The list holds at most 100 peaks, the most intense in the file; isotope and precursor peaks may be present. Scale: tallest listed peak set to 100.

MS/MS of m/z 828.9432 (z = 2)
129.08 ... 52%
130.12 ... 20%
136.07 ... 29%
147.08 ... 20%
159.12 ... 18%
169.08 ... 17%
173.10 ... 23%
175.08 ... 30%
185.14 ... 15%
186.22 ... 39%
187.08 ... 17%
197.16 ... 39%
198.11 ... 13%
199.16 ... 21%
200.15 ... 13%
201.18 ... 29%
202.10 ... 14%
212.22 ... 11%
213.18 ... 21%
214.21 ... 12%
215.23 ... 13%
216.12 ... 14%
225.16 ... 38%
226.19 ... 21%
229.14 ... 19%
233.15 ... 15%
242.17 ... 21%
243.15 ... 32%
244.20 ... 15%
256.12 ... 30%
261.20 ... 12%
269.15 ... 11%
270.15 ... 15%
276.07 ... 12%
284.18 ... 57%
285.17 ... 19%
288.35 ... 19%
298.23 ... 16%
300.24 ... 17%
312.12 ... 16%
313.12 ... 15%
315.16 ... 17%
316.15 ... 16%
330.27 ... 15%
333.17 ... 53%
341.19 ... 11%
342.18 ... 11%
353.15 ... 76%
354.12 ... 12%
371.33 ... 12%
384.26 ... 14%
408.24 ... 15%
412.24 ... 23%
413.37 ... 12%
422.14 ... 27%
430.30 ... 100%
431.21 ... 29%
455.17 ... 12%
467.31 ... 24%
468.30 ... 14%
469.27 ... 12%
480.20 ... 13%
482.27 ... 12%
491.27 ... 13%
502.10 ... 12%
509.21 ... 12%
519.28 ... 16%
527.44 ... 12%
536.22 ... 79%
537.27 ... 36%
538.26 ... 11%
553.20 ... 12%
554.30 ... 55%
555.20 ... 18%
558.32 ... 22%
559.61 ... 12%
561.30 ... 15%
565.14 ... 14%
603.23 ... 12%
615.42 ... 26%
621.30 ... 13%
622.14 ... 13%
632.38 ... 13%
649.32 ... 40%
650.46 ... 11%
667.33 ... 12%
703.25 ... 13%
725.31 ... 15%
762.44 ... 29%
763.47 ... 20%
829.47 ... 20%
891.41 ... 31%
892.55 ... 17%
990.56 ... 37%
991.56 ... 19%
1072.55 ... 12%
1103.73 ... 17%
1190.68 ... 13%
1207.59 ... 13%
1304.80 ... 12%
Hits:
  [-17.0265]-QLQNSLVEFGKPWK [near certain, 99%]
Modifications: ammonia loss on the N-terminus
Elemental formula: C78H117N19O21
Monoisotopic mass: 1655.8671 Da
Precursor mass error: +2.8 ppm
Matched intensity: 45%
Cleavages seen: 12 of 13
From protein: Threonine--tRNA ligase 2, cytoplasmic (Tars3, Q8BLY2)
Protein positions: 585-598
Taxon: Mus musculus
Observed mass: 1655.872 Da
Order not fixed by the main ion series: Q1-L2
Peak annotations:
y(1)-H2O 129.08
y(1) 147.08
immonium W 159.12
a(2) 197.16
b(2) 225.16
y(2)-H2O 315.16
y(2) 333.17
b(3) 353.15
b(3) 13C 354.12
y(3)-H2O 412.24
y(3) 430.30
y(3) 13C 431.21
b(4) 467.31
b(5)-H2O 536.22
b(5)-H2O 13C 537.27
b(5) 554.30
b(5) 13C 555.20
y(4) 558.32
y(5) 615.42
b(6)-H2O 649.32
b(6)-H2O 13C 650.46
b(6) 667.33
y(6) 762.44
y(7) 891.41
y(7) 13C 892.55
y(8) 990.56
y(8) 13C 991.56
y(9) 1103.73
y(10) 1190.68
y(11) 1304.80

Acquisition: The sample was obtained from Mus musculus. The study asks how inhibiting Hsp90 in the spinal cord changes mu-opioid receptor signaling and morphine pain relief in mice. For proteomics, spinal cord lysates from mice treated intrathecally with the Hsp90 inhibitor 17-AAG or with vehicle (3 mice each) were compared by label-free quantitative proteomics. Sample conditions: material: spinal cord lysate; extract: SDS-PAGE gel slice, in-gel trypsin digest. What were the spectra measured on? Orbitrap Fusion Lumos. Fragment masses are of low resolution, good to about 0.5 m/z.